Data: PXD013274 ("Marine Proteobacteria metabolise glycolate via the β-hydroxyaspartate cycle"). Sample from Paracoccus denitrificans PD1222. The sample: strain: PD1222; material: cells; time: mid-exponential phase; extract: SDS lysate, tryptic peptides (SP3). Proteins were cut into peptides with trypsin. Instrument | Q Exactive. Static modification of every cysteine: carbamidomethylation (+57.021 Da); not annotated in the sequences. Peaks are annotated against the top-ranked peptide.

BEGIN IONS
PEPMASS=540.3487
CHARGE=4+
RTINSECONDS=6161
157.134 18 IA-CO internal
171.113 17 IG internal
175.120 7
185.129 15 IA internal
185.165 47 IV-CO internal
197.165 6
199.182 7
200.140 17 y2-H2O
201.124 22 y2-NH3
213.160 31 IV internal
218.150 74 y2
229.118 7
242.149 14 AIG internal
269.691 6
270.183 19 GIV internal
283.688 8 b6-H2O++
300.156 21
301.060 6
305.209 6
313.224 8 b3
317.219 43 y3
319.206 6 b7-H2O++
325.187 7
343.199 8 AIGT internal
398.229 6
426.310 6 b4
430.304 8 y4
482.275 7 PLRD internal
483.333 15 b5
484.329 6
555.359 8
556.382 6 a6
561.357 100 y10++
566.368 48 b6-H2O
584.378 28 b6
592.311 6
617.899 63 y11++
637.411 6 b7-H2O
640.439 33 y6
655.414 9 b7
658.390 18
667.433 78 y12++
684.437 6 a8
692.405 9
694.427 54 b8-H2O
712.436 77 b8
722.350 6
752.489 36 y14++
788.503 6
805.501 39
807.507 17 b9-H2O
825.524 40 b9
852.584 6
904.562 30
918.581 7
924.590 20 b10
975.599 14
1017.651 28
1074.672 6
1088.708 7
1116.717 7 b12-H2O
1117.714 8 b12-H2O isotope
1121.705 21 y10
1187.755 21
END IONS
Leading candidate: KIAIGTAGIVLPLRDPLIVAK (confidence 0.99)
Modified residues: none; Error: +2.0 ppm; Explained intensity: 78%; Bonds covered: 13 of 20; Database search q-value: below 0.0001; Protein match: Luciferase family protein (Pden_0230, A1AYK0); Position in protein: 120-140; Protein's organism: Paracoccus denitrificans; Stretches of unproven order: K1-A3, P12-D15, P16-L17, A20-K21